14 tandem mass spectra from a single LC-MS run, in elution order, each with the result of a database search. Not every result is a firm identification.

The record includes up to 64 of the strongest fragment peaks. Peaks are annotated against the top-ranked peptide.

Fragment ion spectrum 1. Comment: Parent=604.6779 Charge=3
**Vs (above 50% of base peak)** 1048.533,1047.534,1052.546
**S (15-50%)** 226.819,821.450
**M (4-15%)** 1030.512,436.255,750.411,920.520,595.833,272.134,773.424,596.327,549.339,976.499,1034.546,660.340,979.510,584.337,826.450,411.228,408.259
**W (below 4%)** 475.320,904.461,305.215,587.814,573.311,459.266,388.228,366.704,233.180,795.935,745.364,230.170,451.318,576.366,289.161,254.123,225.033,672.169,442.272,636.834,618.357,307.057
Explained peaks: 821.45 = b5; 436.26 = b1; 750.41 = b4; 920.52 = b6; 595.83 = b8++; 549.34 = b2; 408.26 = a1; 305.22 = intact tag; 388.23 = y6++; 618.36 = b3-H2O
Sequence: (+304.21)-MISNAVNRLMISR isolated at M+3 [highly likely]

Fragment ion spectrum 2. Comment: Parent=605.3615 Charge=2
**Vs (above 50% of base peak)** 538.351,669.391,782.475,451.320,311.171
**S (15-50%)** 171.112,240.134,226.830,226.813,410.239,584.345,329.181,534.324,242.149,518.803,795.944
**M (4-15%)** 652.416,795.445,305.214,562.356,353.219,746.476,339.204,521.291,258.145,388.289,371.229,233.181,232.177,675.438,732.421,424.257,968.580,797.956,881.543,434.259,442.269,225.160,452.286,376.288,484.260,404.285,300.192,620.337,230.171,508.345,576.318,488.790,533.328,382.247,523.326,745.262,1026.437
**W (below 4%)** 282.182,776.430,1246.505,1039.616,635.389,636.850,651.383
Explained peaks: 538.35 = y2; 669.39 = y3; 782.48 = y4; 451.32 = y1; 311.17 = b4-H2O; 171.11 = b2; 240.13 = internal-VAS-H2O; 410.24 = b5-H2O; 329.18 = b4; 242.15 = b3; 305.21 = intact tag; 258.15 = internal-VAS; 371.23 = internal-ASVL; 968.58 = y6; 881.54 = y5; 300.19 = internal-SVL; 523.33 = b6-H2O; 282.18 = internal-SVL-H2O; 1039.62 = y7; 651.38 = y3-H2O
Sequence: AVASVLMSK(+304.21) [almost certain]

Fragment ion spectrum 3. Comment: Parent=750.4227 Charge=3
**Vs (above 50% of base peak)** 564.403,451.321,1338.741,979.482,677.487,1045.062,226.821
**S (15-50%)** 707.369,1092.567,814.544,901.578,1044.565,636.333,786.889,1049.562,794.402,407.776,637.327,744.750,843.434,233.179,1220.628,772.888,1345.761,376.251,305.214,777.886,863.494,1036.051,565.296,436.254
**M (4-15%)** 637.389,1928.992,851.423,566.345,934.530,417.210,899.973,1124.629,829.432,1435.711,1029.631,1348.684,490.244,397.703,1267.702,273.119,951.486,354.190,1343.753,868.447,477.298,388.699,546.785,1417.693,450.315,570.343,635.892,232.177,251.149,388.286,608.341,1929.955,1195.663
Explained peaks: 564.40 = y2; 451.32 = y1; 979.48 = b7; 677.49 = y3; 707.37 = b4; 1092.57 = b8; 814.54 = y4; 901.58 = y5; 636.33 = b3; 786.89 = b12++; 794.40 = b5; 407.78 = y4++; 744.75 = precursor-NH3+++; 843.43 = b13++; 1220.63 = b9; 305.21 = intact tag; 777.89 = b12-H2O++; 565.30 = b2; 436.25 = b1; 851.42 = b6; 899.97 = b14++; 1435.71 = b11; 1029.63 = y6; 1348.68 = b10; 273.12 = internal-SGQ; 951.49 = a7; 1417.69 = b11-H2O; 570.34 = y7-H2O++; 635.89 = y8++; 251.15 = internal-HL; 608.34 = a3
Sequence: (+304.21)-MQ(+0.98)AASGQLQQSHLLK(+304.21) [almost certain]

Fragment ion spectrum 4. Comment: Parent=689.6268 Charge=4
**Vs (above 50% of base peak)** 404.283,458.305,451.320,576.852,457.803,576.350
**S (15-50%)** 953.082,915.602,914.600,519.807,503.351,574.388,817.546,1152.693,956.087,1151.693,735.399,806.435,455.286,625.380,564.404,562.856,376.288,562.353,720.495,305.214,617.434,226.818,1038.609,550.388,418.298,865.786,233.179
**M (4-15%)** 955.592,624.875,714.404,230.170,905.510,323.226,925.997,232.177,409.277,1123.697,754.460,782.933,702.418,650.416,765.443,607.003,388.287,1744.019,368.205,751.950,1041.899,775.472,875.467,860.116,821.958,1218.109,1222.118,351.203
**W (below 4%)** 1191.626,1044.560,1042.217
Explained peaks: 451.32 = y1; 735.40 = b3; 806.44 = b4; 305.21 = intact tag; 418.30 = b1; 714.40 = y7++; 905.51 = b5; 926.00 = y11++; 782.93 = y8++; 650.42 = y3; 765.44 = y4; 875.47 = y10++; 1191.63 = b8
Sequence: (+304.21)-LW(+15.99)DAVTGQHDK(+304.21)DDQAK(+304.21) [about even]

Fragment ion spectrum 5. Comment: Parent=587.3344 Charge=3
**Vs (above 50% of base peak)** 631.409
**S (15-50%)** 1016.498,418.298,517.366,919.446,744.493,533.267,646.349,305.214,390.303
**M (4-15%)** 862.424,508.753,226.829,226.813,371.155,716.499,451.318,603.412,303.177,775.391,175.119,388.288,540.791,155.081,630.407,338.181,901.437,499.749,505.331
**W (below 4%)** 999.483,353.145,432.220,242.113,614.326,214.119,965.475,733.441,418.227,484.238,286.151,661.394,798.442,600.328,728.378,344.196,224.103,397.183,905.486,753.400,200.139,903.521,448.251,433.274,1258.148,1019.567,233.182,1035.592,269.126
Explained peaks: 631.41 = b3; 1016.50 = y9; 418.30 = b1; 517.37 = b2; 919.45 = y8; 744.49 = b4; 533.27 = y4; 646.35 = y5; 305.21 = intact tag; 390.30 = a1; 862.42 = y7; 508.75 = y9++; 371.16 = internal-PGSE; 716.50 = a4; 603.41 = a3; 303.18 = y2; 775.39 = y6; 175.12 = y1; 155.08 = internal-PG; 901.44 = y8-H2O; 499.75 = y9-H2O++; 432.22 = y3; 242.11 = internal-PGS; 214.12 = internal-VN; 484.24 = internal-PGSEI; 286.15 = y2-NH3; 224.10 = internal-PGS-H2O
Sequence: (+304.21)-IVNLPGSEITQ(+0.98)QR [almost certain]

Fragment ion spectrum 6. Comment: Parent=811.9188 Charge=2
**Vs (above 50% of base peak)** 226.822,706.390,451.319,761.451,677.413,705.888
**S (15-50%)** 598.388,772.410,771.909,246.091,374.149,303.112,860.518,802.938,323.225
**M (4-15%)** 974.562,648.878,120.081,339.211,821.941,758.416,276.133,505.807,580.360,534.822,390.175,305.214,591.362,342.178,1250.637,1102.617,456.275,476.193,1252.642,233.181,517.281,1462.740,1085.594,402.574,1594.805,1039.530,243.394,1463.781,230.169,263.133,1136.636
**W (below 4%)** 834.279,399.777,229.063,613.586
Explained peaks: 451.32 = y1; 761.45 = y3; 598.39 = y2; 246.09 = b2; 374.15 = b4; 303.11 = b3; 860.52 = y4; 974.56 = y5; 120.08 = imm F; 276.13 = internal-GAF; 390.18 = internal-FQN; 305.21 = intact tag; 342.18 = internal-QNV; 1102.62 = y6; 1085.59 = y6-NH3; 229.06 = b2-NH3
Sequence: NMGAFQNVYFK(+304.21) [almost certain]

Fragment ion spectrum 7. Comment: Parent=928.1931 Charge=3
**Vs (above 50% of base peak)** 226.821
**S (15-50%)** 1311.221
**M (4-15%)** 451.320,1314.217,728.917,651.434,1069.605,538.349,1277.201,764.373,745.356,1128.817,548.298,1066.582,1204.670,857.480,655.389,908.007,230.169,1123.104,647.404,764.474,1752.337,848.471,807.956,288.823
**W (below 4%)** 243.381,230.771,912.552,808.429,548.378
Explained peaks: 451.32 = y1; 728.92 = b8++; 651.43 = y3; 1069.61 = y7; 538.35 = y2; 764.37 = b5; 548.30 = b3; 1066.58 = b15++; 857.48 = b11++; 655.39 = b7++; 908.01 = b12++; 1123.10 = b16++; 848.47 = b11-H2O++; 807.96 = b10++
Sequence: (+304.21)-AGDTDK(+304.21)LFGTVTTTDISK(+304.21) [almost certain]

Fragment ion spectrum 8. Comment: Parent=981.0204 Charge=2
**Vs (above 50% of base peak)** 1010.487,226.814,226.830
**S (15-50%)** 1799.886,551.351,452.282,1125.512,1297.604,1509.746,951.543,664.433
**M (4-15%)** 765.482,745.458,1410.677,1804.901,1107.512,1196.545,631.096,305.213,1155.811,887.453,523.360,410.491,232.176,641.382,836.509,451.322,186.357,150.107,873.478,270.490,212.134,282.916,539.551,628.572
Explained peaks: 1010.49 = y9; 551.35 = b2; 452.28 = b1; 1125.51 = y10; 1297.60 = y12; 1509.75 = y14; 951.54 = b6; 664.43 = b3; 765.48 = b4; 1410.68 = y13; 1107.51 = y10-H2O; 1196.55 = y11; 305.21 = intact tag; 523.36 = a2; 836.51 = b5
Sequence: (+304.21)-FVITAN(+0.98)GQTVFSESR [highly likely]

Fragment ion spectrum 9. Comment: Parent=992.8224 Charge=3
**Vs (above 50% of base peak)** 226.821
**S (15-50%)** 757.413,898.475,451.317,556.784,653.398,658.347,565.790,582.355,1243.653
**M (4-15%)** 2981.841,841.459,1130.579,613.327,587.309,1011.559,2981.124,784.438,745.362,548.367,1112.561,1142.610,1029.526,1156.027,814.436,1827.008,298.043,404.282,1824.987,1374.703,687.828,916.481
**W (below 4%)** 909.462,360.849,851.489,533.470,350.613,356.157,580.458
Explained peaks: 757.41 = b5; 898.48 = y6; 451.32 = y1; 653.40 = y3; 658.35 = b4; 582.36 = y2; 1243.65 = b10; 841.46 = y5; 1130.58 = b9; 587.31 = b3; 1011.56 = y7; 784.44 = y4; 1112.56 = b9-H2O; 1142.61 = y8; 1029.53 = b8; 814.44 = b6
Sequence: (+304.21)-N(-17.03)GQAVGTNTIGSSEAC(+57.02)MLGGMAMK(+304.21) [about even]; else (+304.21)-NGQ(-17.03)AVGTNTIGSSEAC(+57.02)MLGGMAMK(+304.21) [less likely]
The fragments leave the site open.

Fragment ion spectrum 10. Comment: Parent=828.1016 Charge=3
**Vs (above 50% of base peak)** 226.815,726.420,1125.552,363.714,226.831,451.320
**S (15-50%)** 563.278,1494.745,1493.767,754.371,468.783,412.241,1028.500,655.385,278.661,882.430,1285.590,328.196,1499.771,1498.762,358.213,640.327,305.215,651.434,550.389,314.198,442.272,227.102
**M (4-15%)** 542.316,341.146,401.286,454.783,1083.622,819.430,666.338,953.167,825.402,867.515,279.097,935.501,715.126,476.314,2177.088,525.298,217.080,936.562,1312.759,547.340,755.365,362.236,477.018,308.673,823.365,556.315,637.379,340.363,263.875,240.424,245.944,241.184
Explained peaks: 726.42 = b4; 1125.55 = y10; 363.71 = b4++; 563.28 = y10++; 468.78 = b6++; 412.24 = b5++; 1028.50 = y9; 655.39 = b3; 278.66 = b2++; 1285.59 = y11; 328.20 = b3++; 358.21 = internal-PIF; 305.22 = intact tag; 442.27 = b1; 542.32 = b7++; 401.29 = y3; 1083.62 = b7; 936.56 = b6; 556.32 = b2; 637.38 = b3-H2O
Sequence: (+304.21)-HNVAPIFIC(+57.02)PPNADDDLLR isolated at M+1 [almost certain]

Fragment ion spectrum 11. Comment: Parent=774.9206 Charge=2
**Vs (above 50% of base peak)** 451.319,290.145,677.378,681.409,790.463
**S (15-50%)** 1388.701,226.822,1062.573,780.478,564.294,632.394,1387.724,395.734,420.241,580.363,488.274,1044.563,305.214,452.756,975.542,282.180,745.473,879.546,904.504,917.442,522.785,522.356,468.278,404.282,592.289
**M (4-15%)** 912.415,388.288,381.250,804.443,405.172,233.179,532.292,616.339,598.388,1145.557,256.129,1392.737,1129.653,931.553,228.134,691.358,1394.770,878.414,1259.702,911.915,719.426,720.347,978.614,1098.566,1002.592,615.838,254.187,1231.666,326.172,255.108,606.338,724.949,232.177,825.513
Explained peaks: 290.15 = y2; 632.39 = b3; 305.21 = intact tag; 745.47 = b4; 917.44 = y8; 404.28 = b1; 405.17 = y3; 1145.56 = y10; 931.55 = b5; 1259.70 = b9; 1002.59 = b6
Sequence: (+304.21)-VIDIWAAAN(+0.98)DR [almost certain]

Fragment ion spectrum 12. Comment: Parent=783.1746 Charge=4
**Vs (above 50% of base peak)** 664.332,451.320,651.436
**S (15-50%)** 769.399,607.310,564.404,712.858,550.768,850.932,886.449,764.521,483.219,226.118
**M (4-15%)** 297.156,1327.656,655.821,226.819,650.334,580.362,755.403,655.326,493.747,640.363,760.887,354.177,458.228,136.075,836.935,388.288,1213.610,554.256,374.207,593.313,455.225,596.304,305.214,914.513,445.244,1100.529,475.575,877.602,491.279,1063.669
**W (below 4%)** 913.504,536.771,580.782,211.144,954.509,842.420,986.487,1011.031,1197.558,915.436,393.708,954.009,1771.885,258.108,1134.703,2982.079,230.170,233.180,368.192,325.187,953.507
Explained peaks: 451.32 = y1; 580.36 = y2; 640.36 = b3; 136.08 = imm Y; 305.21 = intact tag; 914.51 = y4 isotope; 913.50 = y4; 1197.56 = b8
Sequence: (+304.21)-TFSPESEDYLK(+304.21)NPVFWEK(+304.21) isolated at M+1 [highly likely]

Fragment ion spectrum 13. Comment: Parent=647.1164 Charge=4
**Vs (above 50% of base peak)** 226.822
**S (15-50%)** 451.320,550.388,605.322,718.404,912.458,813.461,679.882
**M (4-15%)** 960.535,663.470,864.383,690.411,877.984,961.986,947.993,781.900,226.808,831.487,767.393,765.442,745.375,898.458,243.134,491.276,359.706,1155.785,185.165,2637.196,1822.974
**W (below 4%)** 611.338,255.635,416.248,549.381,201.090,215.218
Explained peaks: 451.32 = y1; 550.39 = y2; 605.32 = b3; 718.40 = b4; 813.46 = y12++; 679.88 = y9++; 960.54 = b6; 663.47 = y3; 690.41 = a4; 877.98 = y13++; 831.49 = b5; 243.13 = internal-LE; 491.28 = b2
Sequence: (+304.21)-GENILEPGLPESFNVLVK(+304.21), carrying a sodium ion in place of a proton (+21.982 Da) at an undetermined site [highly likely]

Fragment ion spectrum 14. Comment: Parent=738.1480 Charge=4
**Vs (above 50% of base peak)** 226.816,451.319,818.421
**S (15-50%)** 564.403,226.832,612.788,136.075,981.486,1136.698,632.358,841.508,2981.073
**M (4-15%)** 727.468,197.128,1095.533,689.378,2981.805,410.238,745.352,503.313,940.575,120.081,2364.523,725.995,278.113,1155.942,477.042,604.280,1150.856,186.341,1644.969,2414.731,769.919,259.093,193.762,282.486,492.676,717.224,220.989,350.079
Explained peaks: 451.32 = y1; 818.42 = b5; 564.40 = y2; 136.08 = imm Y; 981.49 = b6; 1136.70 = y7; 632.36 = b3; 841.51 = y4; 727.47 = y3; 197.13 = internal-PV; 1095.53 = b7; 689.38 = b4; 410.24 = internal-PVVN; 503.31 = b2; 940.58 = y5; 120.08 = imm F; 278.11 = internal-YN; 259.09 = internal-EE
Sequence: (+304.21)-PTEGEYNEEFSLLPVVNYLK(+304.21) [almost certain]

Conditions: For digestion, trypsin was used. Instrument: Orbitrap Fusion Lumos.